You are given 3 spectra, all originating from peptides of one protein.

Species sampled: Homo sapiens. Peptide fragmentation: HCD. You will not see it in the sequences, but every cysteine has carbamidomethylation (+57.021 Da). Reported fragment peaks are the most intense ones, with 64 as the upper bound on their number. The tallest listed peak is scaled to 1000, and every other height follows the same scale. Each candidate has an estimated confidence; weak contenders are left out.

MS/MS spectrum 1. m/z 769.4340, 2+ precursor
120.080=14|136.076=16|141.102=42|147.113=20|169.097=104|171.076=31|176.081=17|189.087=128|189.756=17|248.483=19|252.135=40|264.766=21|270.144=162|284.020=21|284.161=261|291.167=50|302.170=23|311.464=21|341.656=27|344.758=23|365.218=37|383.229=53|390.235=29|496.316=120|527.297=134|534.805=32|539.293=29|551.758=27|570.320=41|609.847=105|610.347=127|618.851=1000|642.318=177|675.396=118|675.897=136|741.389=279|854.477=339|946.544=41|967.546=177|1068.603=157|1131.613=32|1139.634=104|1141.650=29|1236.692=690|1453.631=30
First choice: STIPATLLVDHVGSK
Estimated confidence: 0.99
Alternative assignments: none close
Fragment assignments: 147.113 [y(1)] | 291.167 [y(3)] | 390.235 [y(4)] | 527.297 [y(5)] | 642.318 [y(6)] | 741.389 [y(7)] | 854.477 [y(8)] | 967.546 [y(9)] | 1068.603 [y(10)] | 534.805 [y(10)^2] | 1139.634 [y(11)] | 570.320 [y(11)^2] | 1236.692 [y(12)] | 618.851 [y(12)^2] | 675.396 [y(13)^2] | 189.087 [b(2)] | 302.170 [b(3)] | 609.847 [y(12)-H2O^2] | 610.347 [y(12)-NH3^2] | 171.076 [b(2)-H2O] | 284.161 [b(3)-H2O] | 141.102 [internal-PA-CO] | 169.097 [internal-PA] | 252.135 [internal-PAT-H2O] | 270.144 [internal-PAT] | 383.229 [internal-TIPA] | 496.316 [internal-PATLL] | 675.897 [y(13)^2 iso1]

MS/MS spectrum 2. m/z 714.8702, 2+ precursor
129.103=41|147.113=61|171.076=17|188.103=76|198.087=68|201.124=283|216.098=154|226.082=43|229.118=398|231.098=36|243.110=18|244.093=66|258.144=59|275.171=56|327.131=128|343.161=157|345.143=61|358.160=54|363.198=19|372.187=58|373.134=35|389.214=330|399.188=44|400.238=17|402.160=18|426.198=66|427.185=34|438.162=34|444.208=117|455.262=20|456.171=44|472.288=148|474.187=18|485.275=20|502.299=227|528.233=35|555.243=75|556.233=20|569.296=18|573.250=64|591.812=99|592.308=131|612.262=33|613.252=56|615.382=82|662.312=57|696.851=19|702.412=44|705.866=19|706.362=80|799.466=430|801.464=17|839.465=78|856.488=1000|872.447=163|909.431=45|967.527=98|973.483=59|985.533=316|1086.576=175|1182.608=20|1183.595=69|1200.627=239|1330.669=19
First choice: VENTEGPSLLNQK
Estimated confidence: 0.99
Alternative assignments: none close
Fragment assignments: 147.113 [y(1)] | 275.171 [y(2)] | 389.214 [y(3)] | 502.299 [y(4)] | 615.382 [y(5)] | 702.412 [y(6)] | 799.466 [y(7)] | 400.238 [y(7)^2] | 856.488 [y(8)] | 985.533 [y(9)] | 1086.576 [y(10)] | 1200.627 [y(11)] | 229.118 [b(2)] | 343.161 [b(3)] | 444.208 [b(4)] | 573.250 [b(5)] | 129.103 [y(1)-H2O] | 258.144 [y(2)-NH3] | 372.187 [y(3)-NH3] | 485.275 [y(4)-NH3] | 839.465 [y(8)-NH3] | 967.527 [y(9)-H2O] | 1182.608 [y(11)-H2O] | 1183.595 [y(11)-NH3] | 591.812 [y(11)-H2O^2] | 426.198 [b(4)-H2O] | 427.185 [b(4)-NH3] | 555.243 [b(5)-H2O] | 612.262 [b(6)-H2O] | 613.252 [b(6)-NH3] | 909.431 [b(9)-H2O] | 201.124 [a(2)] | 705.866 [precursor-H2O^2] | 706.362 [precursor-NH3^2] | 188.103 [internal-NT-CO] | 198.087 [internal-NT-H2O] | 216.098 [internal-NT] | 226.082 [internal-EN-H2O] | 231.098 [internal-TE] | 243.110 [internal-NQ] | 244.093 [internal-EN] | 327.131 [internal-ENT-H2O] | 345.143 [internal-ENT] | 402.160 [internal-NTEG] | 474.187 [internal-ENTE] | 592.308 [y(11)-H2O^2 iso1]

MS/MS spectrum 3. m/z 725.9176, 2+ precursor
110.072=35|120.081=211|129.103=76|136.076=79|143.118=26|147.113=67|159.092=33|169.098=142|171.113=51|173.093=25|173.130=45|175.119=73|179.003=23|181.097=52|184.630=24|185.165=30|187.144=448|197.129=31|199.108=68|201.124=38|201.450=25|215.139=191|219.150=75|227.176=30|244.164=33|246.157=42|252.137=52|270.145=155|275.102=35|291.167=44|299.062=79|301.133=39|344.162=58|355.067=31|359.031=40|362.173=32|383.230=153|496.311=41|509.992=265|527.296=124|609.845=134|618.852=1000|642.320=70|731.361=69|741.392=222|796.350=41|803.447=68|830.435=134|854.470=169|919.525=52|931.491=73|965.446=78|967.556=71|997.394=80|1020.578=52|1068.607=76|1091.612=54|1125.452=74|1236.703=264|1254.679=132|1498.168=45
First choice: TIPATLLVDHVGSK
Estimated confidence: 0.99
Alternative assignments: none close
Fragment assignments: 147.113 [y(1)] | 291.167 [y(3)] | 527.296 [y(5)] | 642.320 [y(6)] | 741.392 [y(7)] | 854.470 [y(8)] | 967.556 [y(9)] | 1068.607 [y(10)] | 1236.703 [y(12)] | 618.852 [y(12)^2] | 215.139 [b(2)] | 383.230 [b(4)] | 129.103 [y(1)-H2O] | 609.845 [y(12)-H2O^2] | 197.129 [b(2)-H2O] | 187.144 [a(2)] | 169.098 [internal-PA] | 173.093 [internal-AT] | 227.176 [internal-LL] | 252.137 [internal-PAT-H2O] | 270.145 [internal-PAT] | 496.311 [internal-PATLL] | 110.072 [H immonium]

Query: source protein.
Solute carrier family 2, facilitated glucose transporter member 12 (SLC2A12, Q8TD20).

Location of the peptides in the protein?
VENTEGPSLLNQK (4-16), STIPATLLVDHVGSK (330-344), TIPATLLVDHVGSK (331-344).

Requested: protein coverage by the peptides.
28 of 617 residues; coverage 5%.